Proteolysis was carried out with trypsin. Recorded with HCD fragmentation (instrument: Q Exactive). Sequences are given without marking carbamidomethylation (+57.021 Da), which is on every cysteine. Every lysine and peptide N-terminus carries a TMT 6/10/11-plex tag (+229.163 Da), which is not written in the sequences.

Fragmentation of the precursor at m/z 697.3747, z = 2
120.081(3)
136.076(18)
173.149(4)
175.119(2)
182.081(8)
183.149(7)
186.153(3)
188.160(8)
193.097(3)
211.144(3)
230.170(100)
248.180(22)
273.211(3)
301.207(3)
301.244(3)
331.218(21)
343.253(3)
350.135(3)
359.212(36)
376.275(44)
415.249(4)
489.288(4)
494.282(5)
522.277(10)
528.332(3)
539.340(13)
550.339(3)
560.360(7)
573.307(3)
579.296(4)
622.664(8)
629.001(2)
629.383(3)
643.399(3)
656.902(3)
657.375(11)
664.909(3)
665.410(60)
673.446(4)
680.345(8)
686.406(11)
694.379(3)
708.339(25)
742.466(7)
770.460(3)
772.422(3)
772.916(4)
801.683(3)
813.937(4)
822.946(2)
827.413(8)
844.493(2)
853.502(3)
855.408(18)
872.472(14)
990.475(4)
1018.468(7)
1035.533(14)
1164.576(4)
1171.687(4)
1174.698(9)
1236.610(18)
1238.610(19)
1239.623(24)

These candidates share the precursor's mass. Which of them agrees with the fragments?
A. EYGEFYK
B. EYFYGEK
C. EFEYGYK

A - EYGEFYK. Looking at matched b and y ions, we get 11 for A, 6 for B and 6 for C.

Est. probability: 0.99
Annotation: 120.081 -> imm F, 136.076 -> imm Y, 230.170 -> whole tag, 331.218 -> a1, 350.135 -> internal-YGE, 359.212 -> b1, 376.275 -> y1, 494.282 -> a2, 522.277 -> b2, 539.340 -> y2, 579.296 -> b3, 680.345 -> a4, 686.406 -> y3, 708.339 -> b4, 827.413 -> a5, 855.408 -> b5, 872.472 -> y5, 990.475 -> a6, 1018.468 -> b6, 1035.533 -> y6